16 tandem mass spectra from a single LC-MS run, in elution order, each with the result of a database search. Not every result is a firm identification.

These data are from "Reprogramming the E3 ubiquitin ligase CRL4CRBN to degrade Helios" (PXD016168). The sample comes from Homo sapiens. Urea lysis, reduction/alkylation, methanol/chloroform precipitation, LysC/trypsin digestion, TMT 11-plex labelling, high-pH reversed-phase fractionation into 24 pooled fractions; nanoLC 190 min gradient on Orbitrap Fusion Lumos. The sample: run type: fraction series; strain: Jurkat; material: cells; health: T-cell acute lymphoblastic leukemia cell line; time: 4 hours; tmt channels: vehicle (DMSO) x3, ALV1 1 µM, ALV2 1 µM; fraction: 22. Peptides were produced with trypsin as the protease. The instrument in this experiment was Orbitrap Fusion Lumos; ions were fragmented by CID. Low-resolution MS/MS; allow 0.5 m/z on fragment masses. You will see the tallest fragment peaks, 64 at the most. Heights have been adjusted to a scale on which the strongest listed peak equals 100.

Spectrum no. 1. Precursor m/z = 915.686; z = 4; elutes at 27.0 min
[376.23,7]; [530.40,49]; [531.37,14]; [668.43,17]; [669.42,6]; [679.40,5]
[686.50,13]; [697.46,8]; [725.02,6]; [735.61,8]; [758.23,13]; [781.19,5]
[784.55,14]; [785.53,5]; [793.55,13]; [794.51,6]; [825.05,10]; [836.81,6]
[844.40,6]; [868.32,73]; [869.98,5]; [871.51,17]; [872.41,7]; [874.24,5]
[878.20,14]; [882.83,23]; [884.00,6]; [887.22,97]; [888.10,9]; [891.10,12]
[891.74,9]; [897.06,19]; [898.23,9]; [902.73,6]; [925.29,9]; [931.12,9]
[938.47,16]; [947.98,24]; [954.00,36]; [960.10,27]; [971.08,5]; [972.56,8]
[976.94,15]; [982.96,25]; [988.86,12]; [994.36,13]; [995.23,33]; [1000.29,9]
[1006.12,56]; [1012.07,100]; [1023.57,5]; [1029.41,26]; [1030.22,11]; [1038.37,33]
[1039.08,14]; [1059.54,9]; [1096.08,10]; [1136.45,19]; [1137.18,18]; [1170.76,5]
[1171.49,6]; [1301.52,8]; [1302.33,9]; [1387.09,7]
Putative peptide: (tmt)-SPSPSSPAAVNHHSSSDISPVSNESTSSS(ph)PGK(tmt)
ID confidence: high, 95%
What each peak is:
376.23  y1
530.40  y3
531.37  y3 iso1
679.40  y4-H2O
686.50  y5-H3PO4
697.46  y4
784.55  y5
785.53  y5 iso1
793.55  b14^2+ or y13^2+
825.05  b23^3+
844.40  y15-H3PO4^2+
871.51  y6
872.41  y6 iso1
897.06  b25^3+
972.56  y7
994.36  y17^2+ or b18^2+
1038.37  b19^2+ or y18^2+
1059.54  y8
1136.45  b21^2+
1301.52  b24^2+

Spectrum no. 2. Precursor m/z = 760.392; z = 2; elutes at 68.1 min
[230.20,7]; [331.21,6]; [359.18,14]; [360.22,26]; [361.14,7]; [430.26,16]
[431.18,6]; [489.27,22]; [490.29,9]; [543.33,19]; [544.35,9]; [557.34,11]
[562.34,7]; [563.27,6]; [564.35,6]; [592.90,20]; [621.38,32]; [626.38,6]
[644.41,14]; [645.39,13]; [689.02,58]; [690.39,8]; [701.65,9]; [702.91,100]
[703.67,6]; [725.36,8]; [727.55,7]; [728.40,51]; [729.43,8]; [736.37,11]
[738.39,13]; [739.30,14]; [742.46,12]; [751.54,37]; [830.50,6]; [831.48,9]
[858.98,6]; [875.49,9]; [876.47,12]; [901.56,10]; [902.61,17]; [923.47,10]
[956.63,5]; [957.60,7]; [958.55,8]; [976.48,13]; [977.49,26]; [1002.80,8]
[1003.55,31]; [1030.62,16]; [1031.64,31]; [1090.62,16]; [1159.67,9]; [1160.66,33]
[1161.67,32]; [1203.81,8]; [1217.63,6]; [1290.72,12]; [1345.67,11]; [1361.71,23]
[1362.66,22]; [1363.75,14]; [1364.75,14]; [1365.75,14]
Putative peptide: (tmt)-EALTWAEEGQR picked at isotope +1
ID confidence: very high, 99%
What each peak is:
331.21  a1
359.18  b1
360.22  y3
361.14  y3 iso1
430.26  b2
431.18  b2 iso1
489.27  y4
490.29  y4 iso1
543.33  b3
544.35  b3 iso1
626.38  b4-H2O
644.41  b4
830.50  b5
875.49  y7
901.56  b6
958.55  y8-H2O
976.48  y8
1030.62  b7
1159.67  b8
1160.66  y10

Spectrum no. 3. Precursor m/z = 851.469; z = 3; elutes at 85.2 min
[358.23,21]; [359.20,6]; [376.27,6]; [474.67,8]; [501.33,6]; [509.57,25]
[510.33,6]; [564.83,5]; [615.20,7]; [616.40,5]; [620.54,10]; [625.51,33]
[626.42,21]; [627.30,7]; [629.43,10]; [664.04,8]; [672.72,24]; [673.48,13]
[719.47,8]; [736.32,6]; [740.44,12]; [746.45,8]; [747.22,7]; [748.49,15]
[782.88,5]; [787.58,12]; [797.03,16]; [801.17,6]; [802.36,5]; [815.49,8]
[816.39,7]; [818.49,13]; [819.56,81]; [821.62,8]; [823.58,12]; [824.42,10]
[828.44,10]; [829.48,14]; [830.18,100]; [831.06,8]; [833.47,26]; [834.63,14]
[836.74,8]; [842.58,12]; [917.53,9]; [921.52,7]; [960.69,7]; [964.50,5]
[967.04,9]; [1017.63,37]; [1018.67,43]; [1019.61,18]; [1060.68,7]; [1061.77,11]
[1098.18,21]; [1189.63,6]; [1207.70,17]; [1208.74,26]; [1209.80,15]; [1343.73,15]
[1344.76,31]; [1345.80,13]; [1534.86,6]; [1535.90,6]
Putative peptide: (tmt)-QPGLPQPLM(ox)PTQPPAHALQQR picked at isotope +2
ID confidence: moderate, 80%
Also possible: (tmt)-QPGLPQPLM(ox)PTQPPAHALQ(deam)QR picked at isotope +1 [very low, 10%]; (tmt)-QPGLPQPLM(ox)PTQPPAHALQQ(deam)R picked at isotope +1 [very low, 10%]
Deamidation and a 13C precursor both add about 1 Da.
What each peak is (best match):
358.23  b1
359.20  b1 iso1
509.57  y9^2+
625.51  b4
672.72  y12^2+
823.58  y7
833.47  b6-NH3
834.63  b6-NH3 iso1
1017.63  y9
1060.68  b8
1189.63  b9-H2O
1207.70  b9
1343.73  y12

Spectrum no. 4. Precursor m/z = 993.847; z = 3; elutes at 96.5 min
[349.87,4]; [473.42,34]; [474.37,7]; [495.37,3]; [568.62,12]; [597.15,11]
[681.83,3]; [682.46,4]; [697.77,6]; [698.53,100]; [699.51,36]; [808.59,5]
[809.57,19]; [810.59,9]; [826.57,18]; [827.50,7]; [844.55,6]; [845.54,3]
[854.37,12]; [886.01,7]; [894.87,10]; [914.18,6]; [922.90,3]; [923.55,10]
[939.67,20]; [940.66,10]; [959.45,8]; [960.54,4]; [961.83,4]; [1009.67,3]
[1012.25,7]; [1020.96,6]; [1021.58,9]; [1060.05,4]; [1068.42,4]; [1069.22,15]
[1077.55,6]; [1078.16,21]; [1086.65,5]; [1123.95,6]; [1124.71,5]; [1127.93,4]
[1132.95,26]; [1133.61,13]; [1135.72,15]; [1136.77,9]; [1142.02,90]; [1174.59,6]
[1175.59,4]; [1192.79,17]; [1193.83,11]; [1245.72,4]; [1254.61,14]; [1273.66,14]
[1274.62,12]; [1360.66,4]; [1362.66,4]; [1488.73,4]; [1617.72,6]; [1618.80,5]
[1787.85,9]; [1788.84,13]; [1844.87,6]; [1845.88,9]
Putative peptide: TREDNDLDSQVSQEGLGPVLQPQPK(tmt)
ID confidence: very high, 99%
What each peak is:
349.87  y4^2+
473.42  y2
474.37  y2 iso1
568.62  y8^2+
597.15  y9^2+
698.53  y4
699.51  y4 iso1
808.59  y5-H2O
809.57  b14^2+ or y5-NH3
826.57  y5
844.55  b7
845.54  b7 iso1
854.37  y14^2+
894.87  b16^2+ or y15-H2O^2+
914.18  b17-H2O^2+
922.90  b17^2+
939.67  y6
940.66  y6 iso1
959.45  b8
960.54  b8 iso1
1020.96  b19^2+
1077.55  b20^2+
1132.95  b21-H2O^2+ or b21-NH3^2+
1135.72  y8
1136.77  y8 iso1
1142.02  b21^2+
1174.59  b10
1175.59  b10 iso1
1192.79  y9
1193.83  y9 iso1
1273.66  b11
1274.62  b11 iso1
1360.66  b12
1488.73  b13
1617.72  b14
1618.80  b14 iso1
1787.85  b16
1844.87  b17

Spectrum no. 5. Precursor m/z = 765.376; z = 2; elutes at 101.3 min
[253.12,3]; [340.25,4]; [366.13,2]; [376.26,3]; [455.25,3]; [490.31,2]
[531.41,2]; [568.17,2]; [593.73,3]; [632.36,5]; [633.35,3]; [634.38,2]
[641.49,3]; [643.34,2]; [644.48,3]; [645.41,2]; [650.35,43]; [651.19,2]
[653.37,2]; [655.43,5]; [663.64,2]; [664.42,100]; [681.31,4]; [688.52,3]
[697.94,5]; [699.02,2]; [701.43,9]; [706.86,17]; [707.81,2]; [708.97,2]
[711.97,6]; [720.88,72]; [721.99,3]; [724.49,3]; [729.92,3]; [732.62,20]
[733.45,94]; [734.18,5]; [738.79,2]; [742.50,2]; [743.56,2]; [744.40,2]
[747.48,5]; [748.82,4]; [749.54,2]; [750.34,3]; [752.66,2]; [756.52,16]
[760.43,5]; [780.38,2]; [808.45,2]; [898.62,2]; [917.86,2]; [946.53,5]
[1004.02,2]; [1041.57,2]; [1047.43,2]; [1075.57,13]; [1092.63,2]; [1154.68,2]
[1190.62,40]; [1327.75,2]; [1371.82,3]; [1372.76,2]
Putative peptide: (tmt)-SLTNDWEDHLA
ID confidence: very high, 99%
What each peak is:
340.25  y3
455.25  y4
531.41  b3
645.41  b4
664.42  b9^2+
720.88  b10^2+
742.50  b5-H2O
756.52  precursor-H2O^2+
760.43  b5
946.53  b6
1075.57  b7
1190.62  b8
1327.75  b9

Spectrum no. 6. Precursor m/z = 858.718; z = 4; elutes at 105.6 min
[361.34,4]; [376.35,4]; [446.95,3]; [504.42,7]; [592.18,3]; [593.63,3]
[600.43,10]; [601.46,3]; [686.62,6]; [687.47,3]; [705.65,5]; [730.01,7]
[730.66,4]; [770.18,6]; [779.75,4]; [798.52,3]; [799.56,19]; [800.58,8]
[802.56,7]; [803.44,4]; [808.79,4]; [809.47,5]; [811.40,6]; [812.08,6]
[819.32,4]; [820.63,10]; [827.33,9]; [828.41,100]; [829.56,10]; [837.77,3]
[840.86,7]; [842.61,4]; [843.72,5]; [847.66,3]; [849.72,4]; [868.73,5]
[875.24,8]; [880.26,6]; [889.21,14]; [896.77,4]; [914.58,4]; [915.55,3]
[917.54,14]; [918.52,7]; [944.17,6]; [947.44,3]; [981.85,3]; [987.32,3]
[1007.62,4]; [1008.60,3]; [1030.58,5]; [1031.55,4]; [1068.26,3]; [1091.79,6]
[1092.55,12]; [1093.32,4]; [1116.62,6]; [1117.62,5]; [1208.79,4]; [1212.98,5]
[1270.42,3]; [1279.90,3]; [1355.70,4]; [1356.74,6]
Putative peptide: (tmt)-VYREDDTATEETHPVSWK(tmt)PEIIK(tmt) picked at isotope +1
ID confidence: very high, 99%
What each peak is:
376.35  y1
820.63  b12^2+
828.41  y5
829.56  y5 iso1
889.21  b13^2+
896.77  y11^2+
1007.62  b6
1008.60  b6 iso1
1030.58  b16^2+
1270.42  y18^2+

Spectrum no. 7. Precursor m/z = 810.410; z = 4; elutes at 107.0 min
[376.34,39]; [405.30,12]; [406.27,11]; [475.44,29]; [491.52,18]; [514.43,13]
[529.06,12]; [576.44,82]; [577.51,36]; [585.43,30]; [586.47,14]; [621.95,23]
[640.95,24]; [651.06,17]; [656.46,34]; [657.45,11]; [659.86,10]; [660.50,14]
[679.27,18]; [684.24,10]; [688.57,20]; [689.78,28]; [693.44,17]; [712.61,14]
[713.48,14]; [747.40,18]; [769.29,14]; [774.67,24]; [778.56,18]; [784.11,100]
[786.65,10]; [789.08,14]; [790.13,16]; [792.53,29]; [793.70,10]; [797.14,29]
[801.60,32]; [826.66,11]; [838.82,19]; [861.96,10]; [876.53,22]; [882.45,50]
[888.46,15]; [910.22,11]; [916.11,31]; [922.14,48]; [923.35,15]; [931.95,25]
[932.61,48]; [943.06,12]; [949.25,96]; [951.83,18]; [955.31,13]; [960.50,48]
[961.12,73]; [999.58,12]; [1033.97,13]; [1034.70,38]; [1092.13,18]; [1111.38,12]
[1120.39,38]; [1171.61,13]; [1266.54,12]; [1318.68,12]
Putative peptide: (tmt)-NGLAAGTGQGDFGPNSDGSFHASSSLTVK(tmt) picked at isotope +1
ID confidence: very high, 99%
What each peak is:
376.34  y1
475.44  y2
514.43  b3
576.44  y3
577.51  y3 iso1
585.43  b4
586.47  b4 iso1
656.46  b5
657.45  b5 iso1
747.40  y20^3+
790.13  y21^3+
826.66  y14^2+
931.95  y16^2+
960.50  y17^2+
999.58  b9
1033.97  y18^2+
1120.39  y20^2+
1171.61  b11
1318.68  b12

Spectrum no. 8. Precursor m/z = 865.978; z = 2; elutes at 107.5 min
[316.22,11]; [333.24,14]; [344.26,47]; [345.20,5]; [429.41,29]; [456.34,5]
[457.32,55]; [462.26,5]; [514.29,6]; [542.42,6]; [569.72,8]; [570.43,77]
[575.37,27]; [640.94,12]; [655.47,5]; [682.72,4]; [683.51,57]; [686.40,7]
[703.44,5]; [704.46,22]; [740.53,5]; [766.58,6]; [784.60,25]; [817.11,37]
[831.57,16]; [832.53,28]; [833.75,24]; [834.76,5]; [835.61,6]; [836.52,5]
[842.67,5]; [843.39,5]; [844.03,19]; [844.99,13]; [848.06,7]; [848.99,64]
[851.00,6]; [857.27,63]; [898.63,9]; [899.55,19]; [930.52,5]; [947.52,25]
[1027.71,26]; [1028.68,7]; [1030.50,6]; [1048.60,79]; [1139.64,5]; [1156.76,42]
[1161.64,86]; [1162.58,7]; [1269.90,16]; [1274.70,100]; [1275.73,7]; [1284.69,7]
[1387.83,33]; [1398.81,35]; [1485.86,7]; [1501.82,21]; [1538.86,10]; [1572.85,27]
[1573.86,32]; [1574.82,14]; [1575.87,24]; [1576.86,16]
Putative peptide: (tmt)-NILLTNEQ(deam)LESAR
ID confidence: moderate, 70%
Also possible: (tmt)-NILLTN(deam)EQLESAR [very low, 30%]
The peaks do not settle the modification site.
What each peak is (best match):
316.22  a1 or y3-NH3
333.24  y3
344.26  b1
429.41  a2
457.32  b2
462.26  y4
542.42  a3
570.43  b3
575.37  y5
655.47  a4
683.51  b4
686.40  y6-H2O
704.46  y6
766.58  b5-H2O
784.60  b5
857.27  precursor-H2O^2+
898.63  b6
930.52  y8-NH3
947.52  y8
1027.71  b7
1028.68  b7 iso1
1030.50  y9-H2O
1048.60  y9
1139.64  b8-NH3
1156.76  b8
1161.64  y10
1162.58  y10 iso1
1269.90  b9
1274.70  y11
1275.73  y11 iso1
1387.83  y12
1398.81  b10
1485.86  b11
1538.86  b12-H2O

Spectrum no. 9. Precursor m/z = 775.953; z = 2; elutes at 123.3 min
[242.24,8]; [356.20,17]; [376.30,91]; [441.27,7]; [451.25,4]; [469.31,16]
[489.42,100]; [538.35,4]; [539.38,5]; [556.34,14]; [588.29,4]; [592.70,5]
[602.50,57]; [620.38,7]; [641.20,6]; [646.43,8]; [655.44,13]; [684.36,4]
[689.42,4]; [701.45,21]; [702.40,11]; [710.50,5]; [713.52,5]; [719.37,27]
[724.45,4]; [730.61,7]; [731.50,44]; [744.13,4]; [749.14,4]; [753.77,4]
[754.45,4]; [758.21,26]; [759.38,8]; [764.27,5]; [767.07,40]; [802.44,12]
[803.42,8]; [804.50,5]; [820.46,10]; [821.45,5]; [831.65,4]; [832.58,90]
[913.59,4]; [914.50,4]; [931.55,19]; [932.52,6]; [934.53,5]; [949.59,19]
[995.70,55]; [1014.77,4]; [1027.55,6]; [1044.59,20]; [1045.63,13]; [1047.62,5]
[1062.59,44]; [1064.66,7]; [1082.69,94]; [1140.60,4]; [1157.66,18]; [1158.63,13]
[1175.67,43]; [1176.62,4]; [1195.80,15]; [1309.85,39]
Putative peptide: LQNLSYTEILK(tmt)
ID confidence: very high, 99%
What each peak is:
242.24  b2
356.20  b3
376.30  y1
441.27  a4
451.25  b4-H2O
469.31  b4
489.42  y2
538.35  b5-H2O
539.38  b5-NH3
556.34  b5
602.50  y3
646.43  y9-H2O^2+
655.44  y9^2+
701.45  b6-H2O
710.50  y10-H2O^2+
713.52  y4-H2O
719.37  b6
731.50  y4
767.07  precursor-H2O^2+
802.44  b7-H2O
820.46  b7
821.45  b7 iso1
832.58  y5
931.55  b8-H2O
949.59  b8
995.70  y6
1044.59  b9-H2O
1045.63  b9-H2O iso1
1062.59  b9
1064.66  y7-H2O
1082.69  y7
1157.66  b10-H2O
1175.67  b10
1176.62  b10 iso1
1195.80  y8
1309.85  y9

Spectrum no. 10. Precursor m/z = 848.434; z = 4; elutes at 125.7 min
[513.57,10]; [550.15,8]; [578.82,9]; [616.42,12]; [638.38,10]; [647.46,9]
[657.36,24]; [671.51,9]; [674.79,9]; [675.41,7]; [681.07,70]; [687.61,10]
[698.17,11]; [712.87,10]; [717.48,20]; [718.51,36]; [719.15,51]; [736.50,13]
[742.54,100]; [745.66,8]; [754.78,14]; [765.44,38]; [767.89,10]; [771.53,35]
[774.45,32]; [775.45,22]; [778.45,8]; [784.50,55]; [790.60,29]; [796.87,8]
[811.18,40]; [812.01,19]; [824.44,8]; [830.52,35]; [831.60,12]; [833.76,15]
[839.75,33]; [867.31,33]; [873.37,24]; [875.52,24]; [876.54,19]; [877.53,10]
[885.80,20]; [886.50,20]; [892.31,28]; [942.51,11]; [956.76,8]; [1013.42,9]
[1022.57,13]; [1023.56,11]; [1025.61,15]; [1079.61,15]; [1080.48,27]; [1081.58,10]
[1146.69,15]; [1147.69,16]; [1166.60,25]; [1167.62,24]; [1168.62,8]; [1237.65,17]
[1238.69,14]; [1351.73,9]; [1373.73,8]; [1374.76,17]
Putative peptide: (tmt)-SHAVGTAGDMHTLLPGHGALASGFTGPMSLGGR picked at isotope +1
ID confidence: very high, 99%
What each peak is:
513.57  b9^2+
578.82  b10^2+
647.46  b11^2+
681.07  b19^3+
698.17  b12^2+
717.48  y7
718.51  b20^3+
742.54  b21^3+
771.53  b22^3+
774.45  y8
811.18  b14^2+
875.52  y9
956.76  b17^2+
1022.57  y10
1023.56  y10 iso1
1025.61  b9
1079.61  y11
1166.60  y12
1167.62  y12 iso1
1237.65  y13
1238.69  y13 iso1

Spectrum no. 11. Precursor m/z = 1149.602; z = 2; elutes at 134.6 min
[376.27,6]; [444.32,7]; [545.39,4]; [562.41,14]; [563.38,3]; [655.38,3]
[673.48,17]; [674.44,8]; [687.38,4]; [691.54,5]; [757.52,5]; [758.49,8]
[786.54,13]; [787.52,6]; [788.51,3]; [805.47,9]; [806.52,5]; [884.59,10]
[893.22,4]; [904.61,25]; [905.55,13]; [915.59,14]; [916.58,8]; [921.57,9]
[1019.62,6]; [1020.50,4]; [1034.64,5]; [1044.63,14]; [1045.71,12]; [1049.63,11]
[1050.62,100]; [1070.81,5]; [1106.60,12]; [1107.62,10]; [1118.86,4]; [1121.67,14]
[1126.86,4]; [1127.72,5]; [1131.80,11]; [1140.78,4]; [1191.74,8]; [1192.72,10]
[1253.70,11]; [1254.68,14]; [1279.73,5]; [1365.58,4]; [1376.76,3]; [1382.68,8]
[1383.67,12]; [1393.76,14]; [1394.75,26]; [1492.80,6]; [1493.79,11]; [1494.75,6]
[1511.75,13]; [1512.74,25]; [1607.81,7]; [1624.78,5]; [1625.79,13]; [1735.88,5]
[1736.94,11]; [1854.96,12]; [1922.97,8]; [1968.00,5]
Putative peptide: (tmt)-TITQIEEFSDVNEGEK(tmt) picked at isotope +1
ID confidence: high, 95%
What each peak is:
376.27  y1
444.32  b2
562.41  y3
563.38  y3 iso1
655.38  b4-H2O
673.48  b4
691.54  y4
758.49  a5
786.54  b5
805.47  y5
806.52  y5 iso1
904.61  y6
905.55  y6 iso1
915.59  b6
916.58  b6 iso1
1019.62  y7
1020.50  y7 iso1
1044.63  b7
1106.60  y8
1107.62  y8 iso1
1191.74  b8
1253.70  y9
1376.76  b10-NH3
1382.68  y10
1393.76  b10
1492.80  b11
1493.79  y11-H2O
1511.75  y11
1607.81  y12-NH3
1624.78  y12

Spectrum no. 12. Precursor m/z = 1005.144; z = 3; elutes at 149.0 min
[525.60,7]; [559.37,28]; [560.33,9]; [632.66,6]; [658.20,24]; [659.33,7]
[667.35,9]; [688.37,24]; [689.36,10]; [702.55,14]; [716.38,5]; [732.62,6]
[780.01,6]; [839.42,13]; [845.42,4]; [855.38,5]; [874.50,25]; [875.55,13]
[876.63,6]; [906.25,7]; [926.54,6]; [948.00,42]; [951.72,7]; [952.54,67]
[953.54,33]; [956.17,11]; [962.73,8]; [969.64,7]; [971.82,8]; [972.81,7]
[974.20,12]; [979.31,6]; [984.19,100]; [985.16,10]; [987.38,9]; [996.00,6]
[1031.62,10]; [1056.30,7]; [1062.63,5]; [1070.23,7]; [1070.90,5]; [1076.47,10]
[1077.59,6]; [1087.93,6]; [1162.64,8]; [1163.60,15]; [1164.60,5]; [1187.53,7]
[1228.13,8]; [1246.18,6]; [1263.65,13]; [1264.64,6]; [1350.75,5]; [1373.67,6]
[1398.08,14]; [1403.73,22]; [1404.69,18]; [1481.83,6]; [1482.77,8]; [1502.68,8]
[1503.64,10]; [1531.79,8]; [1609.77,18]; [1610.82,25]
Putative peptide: (tmt)-EESTYLPLTSMQ(deam)PTEAMGEEPSRAE
ID confidence: low, 60%
Also possible: (tmt)-EESTYLPLTSMQPTEAMGEEPSRAE picked at isotope +1 [very low, 30%]
Deamidation and a 13C precursor both add about 1 Da.
What each peak is (best match):
559.37  y5
560.33  y5 iso1
688.37  y6
689.36  y6 iso1
702.55  y13^2+
839.42  b5
845.42  b13-H2O^2+
874.50  y8
875.55  y8 iso1
926.54  y17^2+
952.54  b6
953.54  b6 iso1
969.64  b15^2+
974.20  y18-H2O^2+
987.38  y9-H2O
996.00  b16-H2O^2+
1031.62  y19^2+ or b7-H2O
1076.47  y10
1077.59  y10 iso1
1087.93  y20^2+
1162.64  b8
1163.60  b19^2+
1187.53  y11-H2O
1228.13  b20^2+
1263.65  y23^2+ or b9
1350.75  b10
1398.08  b23^2+
1403.73  y13
1404.69  y13 iso1
1481.83  b11
1610.82  b12

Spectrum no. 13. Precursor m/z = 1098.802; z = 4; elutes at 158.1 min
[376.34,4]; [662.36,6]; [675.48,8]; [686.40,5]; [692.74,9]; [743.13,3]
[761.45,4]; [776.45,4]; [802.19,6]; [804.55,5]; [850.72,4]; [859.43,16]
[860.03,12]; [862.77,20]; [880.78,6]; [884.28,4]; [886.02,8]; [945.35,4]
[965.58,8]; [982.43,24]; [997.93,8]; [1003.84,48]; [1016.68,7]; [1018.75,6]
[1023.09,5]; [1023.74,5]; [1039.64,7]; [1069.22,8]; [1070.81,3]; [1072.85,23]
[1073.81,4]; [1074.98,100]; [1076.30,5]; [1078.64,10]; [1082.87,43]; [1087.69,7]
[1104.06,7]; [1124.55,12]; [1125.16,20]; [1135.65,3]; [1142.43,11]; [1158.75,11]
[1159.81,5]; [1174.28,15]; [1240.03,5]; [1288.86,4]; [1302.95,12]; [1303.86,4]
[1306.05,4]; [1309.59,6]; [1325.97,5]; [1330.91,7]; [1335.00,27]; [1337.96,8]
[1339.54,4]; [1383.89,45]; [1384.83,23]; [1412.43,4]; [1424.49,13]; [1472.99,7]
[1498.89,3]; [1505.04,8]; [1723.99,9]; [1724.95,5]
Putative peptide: (tmt)-ATPYNYPVPVRDDGNM(ox)PDVPSHPQDPQGPSLEWLK(tmt) picked at isotope +1
ID confidence: high, 95%
What each peak is:
376.34  y1
662.36  b4
675.48  y3
692.74  y10^2+
776.45  b5
802.19  b12^2+
804.55  y4
859.43  b13^2+
862.77  y13^2+
965.58  b24^3+ or y15-H2O^2+
1003.84  b25^3+
1023.09  y16^2+
1072.85  y17^2+
1078.64  b27^3+
1124.55  b18^2+
1135.65  b8
1158.75  y8
1159.81  y8 iso1
1174.28  b19^2+
1330.91  y33^3+
1335.00  b22^2+
1337.96  y22^2+
1383.89  y10
1384.83  y10 iso1
1498.89  y11
1505.04  b25^2+
1723.99  y13
1724.95  y13 iso1

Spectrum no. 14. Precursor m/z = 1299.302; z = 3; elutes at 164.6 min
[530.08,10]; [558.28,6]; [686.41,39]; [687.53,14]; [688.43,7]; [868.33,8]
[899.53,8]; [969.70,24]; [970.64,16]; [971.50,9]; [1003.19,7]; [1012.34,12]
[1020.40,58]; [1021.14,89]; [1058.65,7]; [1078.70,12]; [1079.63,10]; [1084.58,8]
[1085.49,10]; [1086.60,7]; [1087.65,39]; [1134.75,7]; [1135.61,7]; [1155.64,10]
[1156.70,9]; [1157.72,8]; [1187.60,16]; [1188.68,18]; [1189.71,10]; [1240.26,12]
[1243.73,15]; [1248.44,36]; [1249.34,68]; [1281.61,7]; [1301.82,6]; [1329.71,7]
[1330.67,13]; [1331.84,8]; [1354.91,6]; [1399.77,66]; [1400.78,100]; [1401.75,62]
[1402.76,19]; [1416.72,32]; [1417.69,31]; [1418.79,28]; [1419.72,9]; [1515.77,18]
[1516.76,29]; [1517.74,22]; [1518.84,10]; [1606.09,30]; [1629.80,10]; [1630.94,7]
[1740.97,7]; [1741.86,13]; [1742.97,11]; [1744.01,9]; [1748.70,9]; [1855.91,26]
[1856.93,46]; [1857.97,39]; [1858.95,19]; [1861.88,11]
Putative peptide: (tmt)-DGGVQPQFEIVPEDDPQNAIVSSSADAC(cam)HAELLR picked at isotope +2
ID confidence: high, 85%
Also possible: something unlisted [very low, 15%]
What each peak is:
558.28  b4
686.41  b5
687.53  b5 iso1
969.70  y8
970.64  y8 iso1
1020.40  y19^2+
1058.65  b8
1084.58  y9
1155.64  y10
1187.60  b9
1248.44  y23^2+
1329.71  y12
1399.77  b11
1416.72  y13
1417.69  y13 iso1
1515.77  y14
1740.97  b14
1855.91  b15

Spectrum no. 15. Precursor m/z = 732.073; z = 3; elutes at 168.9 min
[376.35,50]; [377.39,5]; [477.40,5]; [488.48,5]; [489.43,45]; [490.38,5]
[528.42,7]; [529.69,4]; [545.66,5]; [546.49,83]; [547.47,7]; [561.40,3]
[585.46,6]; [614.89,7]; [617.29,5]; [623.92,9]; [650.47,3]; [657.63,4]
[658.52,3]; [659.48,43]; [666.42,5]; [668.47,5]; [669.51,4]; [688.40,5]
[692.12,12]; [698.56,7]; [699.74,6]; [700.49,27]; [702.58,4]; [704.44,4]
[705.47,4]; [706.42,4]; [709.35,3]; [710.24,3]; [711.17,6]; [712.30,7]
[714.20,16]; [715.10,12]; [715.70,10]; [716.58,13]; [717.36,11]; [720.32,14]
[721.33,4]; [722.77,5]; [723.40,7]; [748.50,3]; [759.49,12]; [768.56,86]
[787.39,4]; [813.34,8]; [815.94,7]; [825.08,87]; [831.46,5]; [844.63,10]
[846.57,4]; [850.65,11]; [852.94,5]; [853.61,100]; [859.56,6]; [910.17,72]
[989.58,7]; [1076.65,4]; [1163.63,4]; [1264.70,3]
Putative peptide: (tmt)-ELLMN(deam)GTSSTAEAIGLK(tmt)
ID confidence: very high, 98%
What each peak is:
376.35  y1
377.39  y1 iso1
489.43  y2
490.38  y2 iso1
528.42  y3-H2O
546.49  y3
547.47  y3 iso1
585.46  b3
623.92  b10-H2O^2+
659.48  y4
668.47  b11^2+
698.56  b4-H2O
716.58  b4
759.49  b13-H2O^2+
768.56  b13^2+
825.08  b14^2+
831.46  b5
844.63  b15-H2O^2+
853.61  b15^2+
859.56  y6
910.17  b16^2+
989.58  b7
1076.65  b8
1163.63  b9
1264.70  b10

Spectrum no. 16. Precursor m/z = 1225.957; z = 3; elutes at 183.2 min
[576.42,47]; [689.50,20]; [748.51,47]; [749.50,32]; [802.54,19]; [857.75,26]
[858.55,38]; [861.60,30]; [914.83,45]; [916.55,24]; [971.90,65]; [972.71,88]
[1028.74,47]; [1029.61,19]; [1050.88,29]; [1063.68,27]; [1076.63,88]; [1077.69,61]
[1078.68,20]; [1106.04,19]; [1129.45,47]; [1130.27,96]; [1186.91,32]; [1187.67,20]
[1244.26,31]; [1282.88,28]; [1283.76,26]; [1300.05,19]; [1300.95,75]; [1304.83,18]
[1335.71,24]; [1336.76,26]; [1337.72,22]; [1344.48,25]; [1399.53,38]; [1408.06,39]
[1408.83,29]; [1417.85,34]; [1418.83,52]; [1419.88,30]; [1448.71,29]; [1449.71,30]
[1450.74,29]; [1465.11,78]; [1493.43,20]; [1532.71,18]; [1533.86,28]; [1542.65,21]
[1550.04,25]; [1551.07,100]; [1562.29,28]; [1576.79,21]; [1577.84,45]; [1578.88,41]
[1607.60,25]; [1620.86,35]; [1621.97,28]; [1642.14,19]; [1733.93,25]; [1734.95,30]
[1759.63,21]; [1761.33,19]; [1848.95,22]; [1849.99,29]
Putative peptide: (tmt)-AMEQINSC(cam)TALQHLDLSDNN(deam)ISQIGDLSK(tmt) picked at isotope +1
ID confidence: very low, 30%
Also possible: (tmt)-AMEQINSC(cam)TALQ(deam)HLDLSDNNISQIGDLSK(tmt) picked at isotope +1 [very low, 25%]; (tmt)-AMEQINSC(cam)TALQHLDLSDN(deam)NISQIGDLSK(tmt) picked at isotope +1 [very low, 25%]; (tmt)-AMEQIN(deam)SC(cam)TALQHLDLSDNNISQIGDLSK(tmt) picked at isotope +1 [very low, 5%]; something unlisted [very low, 15%]
What each peak is (best match):
576.42  y3
689.50  b4
748.51  y5
802.54  b5
857.75  b13^2+
861.60  y6
916.55  b6
971.90  b15^2+
1076.63  y8
1077.69  y8 iso1
1129.45  b18^2+
1300.05  b21^2+
1304.83  y10
1335.71  b10
1336.76  y22^2+
1408.06  b23^2+
1418.83  y11
1419.88  y11 iso1
1448.71  b11
1449.71  b11 iso1
1533.86  y12
1576.79  b12
1620.86  y13
1621.97  y13 iso1
1733.93  y14
1734.95  y14 iso1
1848.95  y15
1849.99  y15 iso1